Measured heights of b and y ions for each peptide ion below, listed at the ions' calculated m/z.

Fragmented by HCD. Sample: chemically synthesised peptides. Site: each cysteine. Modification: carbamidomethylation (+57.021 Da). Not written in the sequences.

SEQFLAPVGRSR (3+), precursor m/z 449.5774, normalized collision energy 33
175.1190 | 5 y1
217.0819 | 26 b2
262.1510 | 2 y2
336.2010 | 62 y6^2+
345.1405 | 9 b3
371.7196 | 66 y7^2+
428.2616 | 64 y8^2+
475.2736 | 3 y4
492.2089 | 2 b4
501.7958 | 100 y9^2+
565.8251 | 80 y10^2+
574.3420 | 3 y5
630.3464 | 4 y11^2+
671.3947 | 21 y6
742.4318 | 9 y7
855.5159 | 3 y8

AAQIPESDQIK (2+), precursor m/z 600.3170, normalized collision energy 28
143.0815 | 6 b2
147.1128 | 2 y1
271.1401 | 56 b3
384.2242 | 11 b4
388.2554 | 2 y3
408.7085 | 8 y7^2+
590.3144 | 4 y5
719.3570 | 2 y6
816.4098 | 100 y7
929.4938 | 11 y8

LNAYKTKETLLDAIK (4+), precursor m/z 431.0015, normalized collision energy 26
147.1128 | 28 y1
223.6341 | 4 y4^2+
228.1343 | 30 b2
260.1969 | 14 y2
280.1761 | 10 y5^2+
299.1714 | 11 b3
331.2340 | 23 y3
350.5257 | 1 b9^3+
388.2204 | 3 b10^3+
410.2398 | 1 b7^2+
446.2609 | 100 y4
462.2347 | 2 b4
464.2574 | 3 b12^3+
474.7611 | 1 b8^2+
474.9449 | 3 y12^3+
498.6240 | 15 y13^3+
515.8108 | 1 y9^2+
525.2849 | 15 b9^2+
536.6383 | 31 y14^3+
559.3450 | 42 y5
566.3346 | 3 y10^2+
581.8270 | 16 b10^2+
590.3297 | 2 b5
630.3821 | 5 y11^2+
638.3690 | 2 b11^2+
672.4291 | 4 y6
695.8824 | 4 b12^2+
711.9138 | 9 y12^2+
747.4323 | 3 y13^2+
773.4767 | 3 y7
902.5193 | 2 y8
1049.5626 | 5 b9